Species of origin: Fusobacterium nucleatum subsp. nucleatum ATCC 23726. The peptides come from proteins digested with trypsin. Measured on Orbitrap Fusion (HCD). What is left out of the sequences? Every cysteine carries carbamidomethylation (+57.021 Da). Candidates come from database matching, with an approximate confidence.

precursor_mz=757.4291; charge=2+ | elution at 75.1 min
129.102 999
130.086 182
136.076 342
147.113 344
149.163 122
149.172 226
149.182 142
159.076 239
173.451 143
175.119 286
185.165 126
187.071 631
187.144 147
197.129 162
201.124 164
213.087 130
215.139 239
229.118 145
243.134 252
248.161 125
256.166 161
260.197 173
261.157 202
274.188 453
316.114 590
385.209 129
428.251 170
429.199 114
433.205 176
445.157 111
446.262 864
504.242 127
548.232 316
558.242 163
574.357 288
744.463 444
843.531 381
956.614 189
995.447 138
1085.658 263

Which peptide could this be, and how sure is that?
GEEIEIVGIKPTTK - 99%

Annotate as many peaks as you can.
129.102 → y1-H2O
130.086 → y1-NH3
147.113 → y1
159.076 → a2
187.071 → b2
215.139 → int. EI-CO
243.134 → int. EI
248.161 → y2
316.114 → b3
428.251 → y4-H2O
429.199 → b4
446.262 → y4
558.242 → b5
574.357 → y5
744.463 → y7
843.531 → y8
956.614 → y9
1085.658 → y10

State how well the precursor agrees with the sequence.
Calc. m/z 757.4272, error +2.5 ppm.

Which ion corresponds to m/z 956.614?
m/z 956.614 is y9: the last 9 residues (IVGIKPTTK), charge 1+.